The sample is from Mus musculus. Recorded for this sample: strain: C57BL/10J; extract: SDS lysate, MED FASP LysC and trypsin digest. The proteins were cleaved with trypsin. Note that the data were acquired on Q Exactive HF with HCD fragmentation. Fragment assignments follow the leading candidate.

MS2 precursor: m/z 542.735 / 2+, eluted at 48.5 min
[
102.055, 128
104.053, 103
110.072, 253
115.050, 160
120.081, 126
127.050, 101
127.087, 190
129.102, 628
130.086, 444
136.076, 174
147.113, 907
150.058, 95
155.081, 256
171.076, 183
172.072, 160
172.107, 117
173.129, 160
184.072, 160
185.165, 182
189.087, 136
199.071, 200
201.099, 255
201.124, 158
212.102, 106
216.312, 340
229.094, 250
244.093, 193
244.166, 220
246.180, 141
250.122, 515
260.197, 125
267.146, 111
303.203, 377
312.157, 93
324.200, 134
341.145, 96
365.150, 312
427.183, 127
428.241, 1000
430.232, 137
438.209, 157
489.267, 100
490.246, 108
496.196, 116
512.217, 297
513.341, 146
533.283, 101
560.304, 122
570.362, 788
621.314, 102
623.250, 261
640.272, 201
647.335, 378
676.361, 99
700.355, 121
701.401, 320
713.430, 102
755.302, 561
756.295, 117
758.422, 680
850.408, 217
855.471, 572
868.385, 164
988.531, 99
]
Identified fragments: a1 102.055 | immonium F 120.081 | y1-H2O 129.102 | y1-NH3 130.086 | y1 147.113 | a2 189.087 | b2-H2O 199.071 | y2 250.122 | b3-H2O 312.157 | y3 365.150 | b4-H2O 427.183 | y4 512.217 | y5-NH3 623.250 | y5 640.272 | y6 755.302 | y7 868.385
Interpretation: ESLDQFDCK (almost certain, 99%)
Formula: C45H69N11O18S; Monoisotopic mass: 1083.4543 Da; Backbone bonds with an ion: 7 of 8; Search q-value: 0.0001; Source protein: Exportin-5 (Xpo5, Q924C1); Position in protein: 1124-1132